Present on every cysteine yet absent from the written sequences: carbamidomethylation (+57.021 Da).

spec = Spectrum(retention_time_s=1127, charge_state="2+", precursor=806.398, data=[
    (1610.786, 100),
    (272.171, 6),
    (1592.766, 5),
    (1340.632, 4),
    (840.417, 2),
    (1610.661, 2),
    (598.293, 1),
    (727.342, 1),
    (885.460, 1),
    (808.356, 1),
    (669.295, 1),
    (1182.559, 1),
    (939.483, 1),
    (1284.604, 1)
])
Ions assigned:
| m/z | ion |
|---|---|
| 272.171 | y2 +PR |
| 598.293 | y5 +NPD |
| 727.342 | y6 +E |
| 840.417 | y7 +L |
| 939.483 | y8 +V |
| 1284.604 | y11 +TDE |
| 885.460 | b8 |
| 1340.632 | b12 |
Peptide: KAQTDEVLENPDPR
Match probability: 0.90
Chemical formula: C67H110N20O26 | Intensity explained: 14% | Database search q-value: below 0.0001 | Taxon: Escherichia coli

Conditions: The study's record names Saccharomyces cerevisiae and Escherichia coli str. K-12 substr. W3110. Recorded for this sample: extract: newly synthesised protein eluate (amino acid-blocked streptavidin beads). Enzyme: trypsin. Analysis was carried out on Bruker Daltonics timsTOF series.